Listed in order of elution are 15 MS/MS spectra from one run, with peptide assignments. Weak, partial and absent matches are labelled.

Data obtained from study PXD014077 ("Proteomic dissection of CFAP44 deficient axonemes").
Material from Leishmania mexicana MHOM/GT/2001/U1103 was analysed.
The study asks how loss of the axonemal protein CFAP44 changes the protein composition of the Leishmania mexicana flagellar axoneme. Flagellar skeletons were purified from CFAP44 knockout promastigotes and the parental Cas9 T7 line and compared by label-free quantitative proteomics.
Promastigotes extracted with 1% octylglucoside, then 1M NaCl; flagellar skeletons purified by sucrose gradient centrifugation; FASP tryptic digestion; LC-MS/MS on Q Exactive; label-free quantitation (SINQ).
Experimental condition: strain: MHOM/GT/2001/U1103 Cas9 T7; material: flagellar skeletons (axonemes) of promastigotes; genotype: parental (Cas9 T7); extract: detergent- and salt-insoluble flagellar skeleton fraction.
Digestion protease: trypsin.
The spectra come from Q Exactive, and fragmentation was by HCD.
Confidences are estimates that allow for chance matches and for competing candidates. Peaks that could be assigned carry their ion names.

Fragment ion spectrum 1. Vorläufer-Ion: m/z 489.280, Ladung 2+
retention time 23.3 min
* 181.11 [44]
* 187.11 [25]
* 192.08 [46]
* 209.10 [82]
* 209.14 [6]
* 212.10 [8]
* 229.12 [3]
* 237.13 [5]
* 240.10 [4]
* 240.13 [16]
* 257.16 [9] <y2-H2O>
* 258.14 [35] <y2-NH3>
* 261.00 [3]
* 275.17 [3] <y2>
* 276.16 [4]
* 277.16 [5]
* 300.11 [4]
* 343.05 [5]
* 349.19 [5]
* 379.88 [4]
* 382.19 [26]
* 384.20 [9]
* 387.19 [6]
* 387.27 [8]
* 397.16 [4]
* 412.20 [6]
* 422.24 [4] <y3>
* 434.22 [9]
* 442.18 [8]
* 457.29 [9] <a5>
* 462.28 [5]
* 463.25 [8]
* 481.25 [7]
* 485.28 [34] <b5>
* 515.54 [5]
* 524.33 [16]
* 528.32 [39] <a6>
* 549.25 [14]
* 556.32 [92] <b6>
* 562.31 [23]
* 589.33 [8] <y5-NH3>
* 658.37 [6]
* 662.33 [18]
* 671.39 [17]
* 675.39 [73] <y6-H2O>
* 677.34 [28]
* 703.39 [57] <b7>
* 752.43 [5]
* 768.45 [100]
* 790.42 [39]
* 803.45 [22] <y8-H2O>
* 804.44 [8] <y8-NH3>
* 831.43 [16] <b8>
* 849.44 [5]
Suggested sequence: RGASLAFQK
ID confidence: 0.65
Also possible: something else 0.35

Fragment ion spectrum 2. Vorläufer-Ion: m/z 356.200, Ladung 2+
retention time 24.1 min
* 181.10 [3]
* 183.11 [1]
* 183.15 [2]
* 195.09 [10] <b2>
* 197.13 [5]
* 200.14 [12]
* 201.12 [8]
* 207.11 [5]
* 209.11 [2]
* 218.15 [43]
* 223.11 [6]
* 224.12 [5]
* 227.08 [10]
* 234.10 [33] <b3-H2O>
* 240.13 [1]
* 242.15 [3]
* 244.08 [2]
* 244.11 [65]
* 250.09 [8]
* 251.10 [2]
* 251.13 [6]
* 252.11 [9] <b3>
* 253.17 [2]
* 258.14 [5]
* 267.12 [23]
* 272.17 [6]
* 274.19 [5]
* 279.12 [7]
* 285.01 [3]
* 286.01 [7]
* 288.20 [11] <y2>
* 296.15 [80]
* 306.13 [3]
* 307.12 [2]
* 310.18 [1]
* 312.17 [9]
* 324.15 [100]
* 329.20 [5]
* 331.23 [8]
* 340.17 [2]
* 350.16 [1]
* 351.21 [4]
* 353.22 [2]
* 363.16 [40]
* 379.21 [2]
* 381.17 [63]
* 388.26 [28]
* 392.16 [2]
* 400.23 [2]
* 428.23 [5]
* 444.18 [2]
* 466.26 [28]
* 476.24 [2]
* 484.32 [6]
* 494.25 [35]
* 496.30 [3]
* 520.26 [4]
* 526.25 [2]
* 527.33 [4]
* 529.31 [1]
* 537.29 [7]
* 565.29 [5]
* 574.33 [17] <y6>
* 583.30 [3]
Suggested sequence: HGGATLR
ID confidence: 0.30
Also possible: something else 0.70

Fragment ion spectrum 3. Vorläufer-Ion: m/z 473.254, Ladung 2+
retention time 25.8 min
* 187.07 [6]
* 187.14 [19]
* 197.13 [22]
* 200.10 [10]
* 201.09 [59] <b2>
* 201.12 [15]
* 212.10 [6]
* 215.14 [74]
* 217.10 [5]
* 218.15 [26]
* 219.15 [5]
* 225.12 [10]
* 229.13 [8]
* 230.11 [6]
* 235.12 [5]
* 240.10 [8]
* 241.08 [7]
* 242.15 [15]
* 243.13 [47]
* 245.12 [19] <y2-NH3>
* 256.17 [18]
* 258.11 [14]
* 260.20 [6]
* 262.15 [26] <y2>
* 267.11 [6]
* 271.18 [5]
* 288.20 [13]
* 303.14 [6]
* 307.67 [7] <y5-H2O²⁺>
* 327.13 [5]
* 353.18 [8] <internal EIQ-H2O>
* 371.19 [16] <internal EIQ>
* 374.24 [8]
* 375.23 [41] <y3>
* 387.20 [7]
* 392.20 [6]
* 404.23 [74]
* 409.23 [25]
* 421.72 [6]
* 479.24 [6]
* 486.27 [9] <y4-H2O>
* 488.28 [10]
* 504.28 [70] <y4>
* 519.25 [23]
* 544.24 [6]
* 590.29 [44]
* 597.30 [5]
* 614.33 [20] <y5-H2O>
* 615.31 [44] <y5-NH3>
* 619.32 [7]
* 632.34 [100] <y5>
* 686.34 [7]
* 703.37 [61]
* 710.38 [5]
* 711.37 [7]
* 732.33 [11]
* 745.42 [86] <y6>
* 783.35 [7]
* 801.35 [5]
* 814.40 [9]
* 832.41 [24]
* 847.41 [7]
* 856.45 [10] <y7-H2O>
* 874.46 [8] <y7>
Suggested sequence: AEIQELSR
ID confidence: 0.99
PTMs: none
Calculated mass: 944.4927 Da
Matched intensity: 41%
Protein match: Uncharacterized protein (LMXM_29_3680, E9B1E2)

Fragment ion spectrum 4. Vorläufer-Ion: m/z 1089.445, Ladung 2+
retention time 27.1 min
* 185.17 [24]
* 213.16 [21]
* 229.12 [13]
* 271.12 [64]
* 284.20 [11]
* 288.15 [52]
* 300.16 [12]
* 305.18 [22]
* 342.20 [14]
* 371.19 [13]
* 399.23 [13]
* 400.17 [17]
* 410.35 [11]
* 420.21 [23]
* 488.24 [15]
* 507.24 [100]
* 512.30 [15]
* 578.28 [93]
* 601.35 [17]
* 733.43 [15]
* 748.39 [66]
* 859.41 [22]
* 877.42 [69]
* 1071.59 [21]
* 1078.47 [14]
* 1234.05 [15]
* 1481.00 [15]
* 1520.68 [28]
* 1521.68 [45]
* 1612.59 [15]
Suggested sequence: unassigned

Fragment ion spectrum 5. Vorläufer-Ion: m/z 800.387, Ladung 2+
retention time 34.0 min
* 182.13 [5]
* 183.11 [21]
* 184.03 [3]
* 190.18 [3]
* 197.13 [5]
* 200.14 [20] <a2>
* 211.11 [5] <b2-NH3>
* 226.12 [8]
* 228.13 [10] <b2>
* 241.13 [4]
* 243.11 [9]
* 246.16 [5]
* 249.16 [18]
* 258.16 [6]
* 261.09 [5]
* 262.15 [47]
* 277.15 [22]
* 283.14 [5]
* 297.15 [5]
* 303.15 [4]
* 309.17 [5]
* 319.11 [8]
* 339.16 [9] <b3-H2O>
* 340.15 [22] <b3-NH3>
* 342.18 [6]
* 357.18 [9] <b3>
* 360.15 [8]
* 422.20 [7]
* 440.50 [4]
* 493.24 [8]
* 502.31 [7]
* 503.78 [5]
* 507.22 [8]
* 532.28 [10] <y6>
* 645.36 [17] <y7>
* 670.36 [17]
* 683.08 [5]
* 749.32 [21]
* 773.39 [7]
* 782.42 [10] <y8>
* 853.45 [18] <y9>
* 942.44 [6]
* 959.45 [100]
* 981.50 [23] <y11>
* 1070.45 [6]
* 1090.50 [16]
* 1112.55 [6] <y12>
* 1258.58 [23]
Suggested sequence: QVEMMGAAHLEGGAAK
ID confidence: 0.98
PTMs: none
Calculated mass: 1598.7545 Da
Matched intensity: 26%
Protein match: Long-chain-fatty-acid-CoA ligase (LMXM_01_0520, E9AJD9)

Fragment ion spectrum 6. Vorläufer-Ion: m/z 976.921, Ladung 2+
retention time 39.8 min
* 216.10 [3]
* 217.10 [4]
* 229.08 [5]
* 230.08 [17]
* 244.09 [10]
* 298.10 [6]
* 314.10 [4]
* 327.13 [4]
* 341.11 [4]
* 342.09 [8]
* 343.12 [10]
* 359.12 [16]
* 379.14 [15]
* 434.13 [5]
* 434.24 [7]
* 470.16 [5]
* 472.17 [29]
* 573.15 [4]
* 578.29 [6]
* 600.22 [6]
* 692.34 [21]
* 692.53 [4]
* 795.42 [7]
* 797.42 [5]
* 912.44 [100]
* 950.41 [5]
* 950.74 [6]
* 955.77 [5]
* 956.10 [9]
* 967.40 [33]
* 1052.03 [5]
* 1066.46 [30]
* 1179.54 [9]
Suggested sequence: none found

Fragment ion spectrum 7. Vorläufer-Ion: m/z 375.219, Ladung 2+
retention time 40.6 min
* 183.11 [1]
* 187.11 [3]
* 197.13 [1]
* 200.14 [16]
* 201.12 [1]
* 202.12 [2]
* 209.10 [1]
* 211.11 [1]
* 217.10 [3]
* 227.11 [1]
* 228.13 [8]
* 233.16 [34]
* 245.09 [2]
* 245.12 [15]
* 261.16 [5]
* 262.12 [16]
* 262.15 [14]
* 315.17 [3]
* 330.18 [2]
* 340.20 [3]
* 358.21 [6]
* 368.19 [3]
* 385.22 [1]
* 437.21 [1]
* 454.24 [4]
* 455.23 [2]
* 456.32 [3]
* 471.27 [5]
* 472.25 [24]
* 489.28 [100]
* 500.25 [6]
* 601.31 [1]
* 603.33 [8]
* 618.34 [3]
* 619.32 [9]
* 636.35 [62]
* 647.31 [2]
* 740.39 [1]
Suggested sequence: none found

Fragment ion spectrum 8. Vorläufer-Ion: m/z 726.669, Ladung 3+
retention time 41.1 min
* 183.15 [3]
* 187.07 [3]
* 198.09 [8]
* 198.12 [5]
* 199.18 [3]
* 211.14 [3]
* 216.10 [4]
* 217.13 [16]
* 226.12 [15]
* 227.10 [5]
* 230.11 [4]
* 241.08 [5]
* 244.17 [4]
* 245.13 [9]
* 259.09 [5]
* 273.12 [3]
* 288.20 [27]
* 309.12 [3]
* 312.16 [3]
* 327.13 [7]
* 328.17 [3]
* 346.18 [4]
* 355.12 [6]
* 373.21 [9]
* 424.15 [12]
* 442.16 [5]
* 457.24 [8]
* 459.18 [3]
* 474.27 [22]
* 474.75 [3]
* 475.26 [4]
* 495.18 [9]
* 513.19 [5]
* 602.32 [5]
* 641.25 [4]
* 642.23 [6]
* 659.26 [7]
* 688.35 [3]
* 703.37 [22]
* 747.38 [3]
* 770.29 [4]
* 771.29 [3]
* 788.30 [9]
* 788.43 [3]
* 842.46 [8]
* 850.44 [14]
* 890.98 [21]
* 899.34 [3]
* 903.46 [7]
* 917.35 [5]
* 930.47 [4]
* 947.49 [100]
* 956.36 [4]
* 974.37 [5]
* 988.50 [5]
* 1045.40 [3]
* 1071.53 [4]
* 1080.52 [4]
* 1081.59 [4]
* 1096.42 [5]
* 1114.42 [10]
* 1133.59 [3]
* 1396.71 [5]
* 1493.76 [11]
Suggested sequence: no peptide assigned

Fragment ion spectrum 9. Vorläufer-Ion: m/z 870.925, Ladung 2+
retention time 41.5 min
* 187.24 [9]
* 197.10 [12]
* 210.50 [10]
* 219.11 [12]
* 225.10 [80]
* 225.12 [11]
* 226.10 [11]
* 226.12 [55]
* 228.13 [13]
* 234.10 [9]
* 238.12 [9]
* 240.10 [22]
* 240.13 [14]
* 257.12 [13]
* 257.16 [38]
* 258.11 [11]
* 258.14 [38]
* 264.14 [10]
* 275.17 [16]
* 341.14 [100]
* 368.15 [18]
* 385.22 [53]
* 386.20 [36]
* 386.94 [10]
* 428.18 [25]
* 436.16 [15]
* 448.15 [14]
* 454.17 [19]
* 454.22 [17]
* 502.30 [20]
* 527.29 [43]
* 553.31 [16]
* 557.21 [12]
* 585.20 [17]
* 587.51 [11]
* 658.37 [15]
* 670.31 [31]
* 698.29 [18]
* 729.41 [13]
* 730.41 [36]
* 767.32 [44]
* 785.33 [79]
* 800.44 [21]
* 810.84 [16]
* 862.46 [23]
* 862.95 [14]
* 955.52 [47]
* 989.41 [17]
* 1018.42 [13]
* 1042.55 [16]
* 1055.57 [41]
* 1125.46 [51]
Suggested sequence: no peptide assigned

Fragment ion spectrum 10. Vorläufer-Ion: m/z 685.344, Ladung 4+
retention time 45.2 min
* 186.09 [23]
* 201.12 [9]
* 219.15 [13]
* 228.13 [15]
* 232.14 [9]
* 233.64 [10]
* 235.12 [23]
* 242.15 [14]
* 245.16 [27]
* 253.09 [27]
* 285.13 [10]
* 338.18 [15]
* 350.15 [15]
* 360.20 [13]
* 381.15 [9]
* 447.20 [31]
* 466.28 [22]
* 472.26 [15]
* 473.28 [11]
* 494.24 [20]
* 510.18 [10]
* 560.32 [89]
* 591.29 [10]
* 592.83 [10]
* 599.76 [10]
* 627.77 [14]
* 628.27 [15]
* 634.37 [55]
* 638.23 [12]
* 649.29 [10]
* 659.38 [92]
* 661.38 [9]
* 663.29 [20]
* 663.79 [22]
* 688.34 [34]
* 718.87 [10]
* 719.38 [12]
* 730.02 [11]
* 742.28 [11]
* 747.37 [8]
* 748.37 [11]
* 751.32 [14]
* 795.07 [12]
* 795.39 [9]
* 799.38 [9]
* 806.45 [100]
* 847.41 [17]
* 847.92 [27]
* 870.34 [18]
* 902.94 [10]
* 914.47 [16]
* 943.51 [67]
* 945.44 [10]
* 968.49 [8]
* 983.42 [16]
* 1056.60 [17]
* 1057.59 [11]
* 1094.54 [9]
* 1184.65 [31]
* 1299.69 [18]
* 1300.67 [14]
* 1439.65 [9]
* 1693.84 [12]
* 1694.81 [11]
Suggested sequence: none found

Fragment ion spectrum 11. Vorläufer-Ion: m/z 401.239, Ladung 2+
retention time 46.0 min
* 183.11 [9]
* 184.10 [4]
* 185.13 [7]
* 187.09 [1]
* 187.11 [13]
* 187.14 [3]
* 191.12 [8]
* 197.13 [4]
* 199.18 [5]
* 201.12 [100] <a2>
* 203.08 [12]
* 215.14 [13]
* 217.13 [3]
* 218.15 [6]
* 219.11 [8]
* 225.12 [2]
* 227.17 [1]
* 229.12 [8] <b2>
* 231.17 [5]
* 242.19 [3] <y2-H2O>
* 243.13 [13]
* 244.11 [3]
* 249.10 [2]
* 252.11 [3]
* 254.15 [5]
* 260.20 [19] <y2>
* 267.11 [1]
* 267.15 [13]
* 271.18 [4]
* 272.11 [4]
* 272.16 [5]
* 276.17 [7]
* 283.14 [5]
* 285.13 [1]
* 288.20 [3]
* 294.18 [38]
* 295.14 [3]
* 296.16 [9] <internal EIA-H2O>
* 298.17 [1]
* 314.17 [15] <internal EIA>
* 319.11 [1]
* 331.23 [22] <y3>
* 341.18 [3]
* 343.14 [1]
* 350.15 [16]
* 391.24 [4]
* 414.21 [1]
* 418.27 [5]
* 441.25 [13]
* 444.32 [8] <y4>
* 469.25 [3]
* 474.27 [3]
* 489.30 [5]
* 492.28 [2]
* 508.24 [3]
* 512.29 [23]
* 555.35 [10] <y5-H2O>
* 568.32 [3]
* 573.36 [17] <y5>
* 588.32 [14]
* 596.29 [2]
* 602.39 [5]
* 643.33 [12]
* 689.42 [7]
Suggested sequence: DLEIALK
ID confidence: 0.60
Also possible: something else 0.40
Probable co-eluting peptide: LSLASLAK/2 at m/z 401.75, with y2 218.15, y4 418.27, y5 489.30, y6 602.39, y7 689.42

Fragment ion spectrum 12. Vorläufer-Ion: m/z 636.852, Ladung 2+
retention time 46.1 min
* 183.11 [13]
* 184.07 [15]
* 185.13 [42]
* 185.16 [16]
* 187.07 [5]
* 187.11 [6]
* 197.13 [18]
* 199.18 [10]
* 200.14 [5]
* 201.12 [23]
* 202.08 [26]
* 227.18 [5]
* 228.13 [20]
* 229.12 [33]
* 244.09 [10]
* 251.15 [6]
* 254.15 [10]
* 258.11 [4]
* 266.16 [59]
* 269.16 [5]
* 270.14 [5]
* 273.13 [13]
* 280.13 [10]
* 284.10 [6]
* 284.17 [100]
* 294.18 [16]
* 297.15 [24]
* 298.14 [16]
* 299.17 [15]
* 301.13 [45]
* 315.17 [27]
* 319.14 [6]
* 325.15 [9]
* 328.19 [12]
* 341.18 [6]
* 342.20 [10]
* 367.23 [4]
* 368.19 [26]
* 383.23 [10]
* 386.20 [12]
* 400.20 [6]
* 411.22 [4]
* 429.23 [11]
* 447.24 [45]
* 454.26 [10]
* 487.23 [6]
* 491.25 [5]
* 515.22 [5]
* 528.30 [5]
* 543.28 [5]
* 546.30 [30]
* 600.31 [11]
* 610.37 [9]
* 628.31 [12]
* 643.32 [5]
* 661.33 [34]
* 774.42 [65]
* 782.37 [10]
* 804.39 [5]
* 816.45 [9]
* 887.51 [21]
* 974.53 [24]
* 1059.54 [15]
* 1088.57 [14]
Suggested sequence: none found

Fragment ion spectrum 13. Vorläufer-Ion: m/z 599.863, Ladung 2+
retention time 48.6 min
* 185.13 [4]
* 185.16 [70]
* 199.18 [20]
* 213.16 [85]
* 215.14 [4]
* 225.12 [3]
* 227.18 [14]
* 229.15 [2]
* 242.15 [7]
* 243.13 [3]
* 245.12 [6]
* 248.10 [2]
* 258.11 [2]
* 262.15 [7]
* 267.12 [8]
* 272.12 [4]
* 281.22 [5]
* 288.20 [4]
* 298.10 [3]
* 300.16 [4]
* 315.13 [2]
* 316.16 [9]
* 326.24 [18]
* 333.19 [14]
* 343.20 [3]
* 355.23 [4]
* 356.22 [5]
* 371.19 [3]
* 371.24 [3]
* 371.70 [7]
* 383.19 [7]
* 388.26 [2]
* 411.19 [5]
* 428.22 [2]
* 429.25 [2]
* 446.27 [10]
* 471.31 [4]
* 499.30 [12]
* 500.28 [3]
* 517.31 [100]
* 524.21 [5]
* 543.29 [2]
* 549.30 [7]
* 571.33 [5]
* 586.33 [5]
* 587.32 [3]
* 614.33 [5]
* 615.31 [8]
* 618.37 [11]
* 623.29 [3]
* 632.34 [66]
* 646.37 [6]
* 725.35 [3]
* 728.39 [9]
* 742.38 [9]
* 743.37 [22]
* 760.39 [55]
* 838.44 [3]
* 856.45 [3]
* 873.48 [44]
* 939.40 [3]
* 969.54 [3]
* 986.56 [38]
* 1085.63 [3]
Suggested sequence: not identified

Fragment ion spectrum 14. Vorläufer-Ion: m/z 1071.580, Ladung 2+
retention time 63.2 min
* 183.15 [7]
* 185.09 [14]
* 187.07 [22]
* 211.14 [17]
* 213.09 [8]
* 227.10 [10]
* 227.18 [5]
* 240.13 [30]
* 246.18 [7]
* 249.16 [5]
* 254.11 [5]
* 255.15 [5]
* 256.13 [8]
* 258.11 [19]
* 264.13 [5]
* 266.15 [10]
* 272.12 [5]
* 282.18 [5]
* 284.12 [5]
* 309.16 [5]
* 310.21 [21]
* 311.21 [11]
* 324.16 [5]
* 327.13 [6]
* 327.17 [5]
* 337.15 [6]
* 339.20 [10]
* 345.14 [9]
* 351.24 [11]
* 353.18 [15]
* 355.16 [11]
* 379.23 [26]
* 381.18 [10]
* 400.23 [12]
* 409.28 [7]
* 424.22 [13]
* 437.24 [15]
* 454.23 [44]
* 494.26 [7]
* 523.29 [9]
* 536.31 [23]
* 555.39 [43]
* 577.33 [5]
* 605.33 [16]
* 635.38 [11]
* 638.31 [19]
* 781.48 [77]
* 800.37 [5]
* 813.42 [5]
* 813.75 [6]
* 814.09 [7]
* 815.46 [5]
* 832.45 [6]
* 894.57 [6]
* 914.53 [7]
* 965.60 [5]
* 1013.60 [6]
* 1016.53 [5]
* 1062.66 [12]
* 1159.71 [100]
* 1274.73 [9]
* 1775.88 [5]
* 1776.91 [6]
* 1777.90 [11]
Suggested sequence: none found

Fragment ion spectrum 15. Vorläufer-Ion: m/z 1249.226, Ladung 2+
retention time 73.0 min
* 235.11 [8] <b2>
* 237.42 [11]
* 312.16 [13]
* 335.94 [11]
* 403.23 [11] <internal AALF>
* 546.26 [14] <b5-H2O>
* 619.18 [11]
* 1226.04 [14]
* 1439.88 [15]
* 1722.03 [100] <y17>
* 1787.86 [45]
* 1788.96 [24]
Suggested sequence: YALDTIVPVSPVILAALFSPAALR
ID confidence: 0.60
Also possible: something else 0.40